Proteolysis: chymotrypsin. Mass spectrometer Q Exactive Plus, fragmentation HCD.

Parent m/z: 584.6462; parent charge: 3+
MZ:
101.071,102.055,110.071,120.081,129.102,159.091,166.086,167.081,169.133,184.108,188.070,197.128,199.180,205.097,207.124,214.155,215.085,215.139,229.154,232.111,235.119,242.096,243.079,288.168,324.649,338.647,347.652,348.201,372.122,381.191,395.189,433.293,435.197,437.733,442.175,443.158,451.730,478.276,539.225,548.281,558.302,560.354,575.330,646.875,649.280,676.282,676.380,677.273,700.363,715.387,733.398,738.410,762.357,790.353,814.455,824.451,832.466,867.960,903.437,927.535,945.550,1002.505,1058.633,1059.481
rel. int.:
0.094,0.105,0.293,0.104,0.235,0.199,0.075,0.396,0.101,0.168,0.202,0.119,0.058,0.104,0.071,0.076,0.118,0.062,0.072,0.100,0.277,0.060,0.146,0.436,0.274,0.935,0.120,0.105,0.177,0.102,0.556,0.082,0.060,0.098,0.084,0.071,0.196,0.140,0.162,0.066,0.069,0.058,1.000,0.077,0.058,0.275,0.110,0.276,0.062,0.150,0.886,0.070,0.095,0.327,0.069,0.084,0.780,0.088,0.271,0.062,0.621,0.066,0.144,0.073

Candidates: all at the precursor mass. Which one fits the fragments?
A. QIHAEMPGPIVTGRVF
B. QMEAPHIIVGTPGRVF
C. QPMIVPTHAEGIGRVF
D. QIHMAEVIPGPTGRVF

QMEAPHIIVGTPGRVF, option B. The number of matched b and y ions is 3 for A, 11 for B, 2 for C and 4 for D.

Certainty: 99%
Peak labels:
a1: 101.07
imm(E): 102.06
imm(H): 110.07
imm(F): 120.08
y1: 166.09
internal-PH-28: 207.12
a2: 232.11
internal-PH: 235.12
b2-18: 242.10
b2-17: 243.08
y5^2: 288.17
b6-18^2: 338.65
b6^2: 347.65
internal-PHI: 348.20
b3-17: 372.12
b7-18^2: 395.19
internal-EAPH: 435.20
b4-18: 442.18
b4-17: 443.16
b8-18^2: 451.73
y4: 478.28
b5-18: 539.23
y5-17: 558.30
internal-PHIIV: 560.35
y5: 575.33
y12^2: 646.88
b6-18: 676.28
y6: 676.38
b6-17: 677.27
y7-18: 715.39
y7: 733.40
y14-17^2: 738.41
b7-17: 790.35
y8-18: 814.46
y8: 832.47
b8-17: 903.44
y9-18: 927.54
y9: 945.55
b9-17: 1002.51
y10: 1058.63